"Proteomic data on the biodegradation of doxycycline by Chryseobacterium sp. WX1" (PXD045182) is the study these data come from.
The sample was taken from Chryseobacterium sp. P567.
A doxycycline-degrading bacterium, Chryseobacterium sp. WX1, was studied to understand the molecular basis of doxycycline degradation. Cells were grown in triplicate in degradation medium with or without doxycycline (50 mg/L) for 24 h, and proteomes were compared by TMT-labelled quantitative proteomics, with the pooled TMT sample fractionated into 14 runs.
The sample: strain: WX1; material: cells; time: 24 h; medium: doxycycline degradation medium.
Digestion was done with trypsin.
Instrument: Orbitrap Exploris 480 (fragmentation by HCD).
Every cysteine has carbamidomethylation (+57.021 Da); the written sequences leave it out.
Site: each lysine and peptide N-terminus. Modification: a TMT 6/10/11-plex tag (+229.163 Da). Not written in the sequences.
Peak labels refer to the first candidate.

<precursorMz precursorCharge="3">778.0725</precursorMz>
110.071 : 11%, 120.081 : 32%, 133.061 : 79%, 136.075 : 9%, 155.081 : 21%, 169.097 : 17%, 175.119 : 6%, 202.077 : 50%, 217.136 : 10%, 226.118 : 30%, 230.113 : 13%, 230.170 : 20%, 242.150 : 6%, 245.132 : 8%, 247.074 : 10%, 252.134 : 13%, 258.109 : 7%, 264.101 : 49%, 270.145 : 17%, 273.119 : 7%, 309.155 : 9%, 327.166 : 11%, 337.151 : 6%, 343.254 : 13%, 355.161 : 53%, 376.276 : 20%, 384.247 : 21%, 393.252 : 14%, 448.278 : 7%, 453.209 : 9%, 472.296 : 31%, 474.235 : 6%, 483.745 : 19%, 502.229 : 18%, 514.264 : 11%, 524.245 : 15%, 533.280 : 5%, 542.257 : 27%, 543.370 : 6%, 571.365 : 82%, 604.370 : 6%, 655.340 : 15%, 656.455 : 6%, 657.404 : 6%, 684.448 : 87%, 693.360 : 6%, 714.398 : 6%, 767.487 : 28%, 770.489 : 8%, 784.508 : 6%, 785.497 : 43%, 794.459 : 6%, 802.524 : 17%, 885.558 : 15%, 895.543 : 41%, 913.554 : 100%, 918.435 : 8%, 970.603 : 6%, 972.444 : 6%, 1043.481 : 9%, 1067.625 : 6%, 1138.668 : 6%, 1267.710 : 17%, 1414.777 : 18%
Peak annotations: y1 +N 133.06 | y2 +M 264.10 | y10 918.44 | b1 +I 343.25 | b2 +E 472.30 | b3 +V 571.37 | b4 +I 684.45 | b5 +T 785.50 | b6 +Q 913.55 | b8 +PG 1067.63 | b9 +A 1138.67 | b10 +E 1267.71 | b11 +F 1414.78 | y2-NH3 247.07 | b5-H2O 767.49 | b6-H2O 895.54 | a3 543.37 | a4 656.46 | a6 885.56 | internal-PG 155.08 | internal-PA 169.10 | internal-IM-CO 217.14 | internal-QP 226.12 | internal-TQ 230.11 | internal-GAI 242.15 | internal-IM 245.13 | internal-PAT-H2O 252.13 | internal-GAE 258.11 | internal-PAT 270.15 | internal-SGGA 273.12 | internal-TQP-H2O 309.16 | internal-TQP 327.17 | internal-PGAE 355.16 | internal-PGAEF 502.23 | imm(F) 120.08 | intact tag 230.17
Best candidate: IEVITQPGAEFPATSGGAIMN (prob. 99%)
Calculated mass: 2331.1983 Da | Mass error: -1.1 ppm | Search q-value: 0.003 | Observed mass: 2331.196 Da | Stretches of unproven order: P7-G8, P12-I19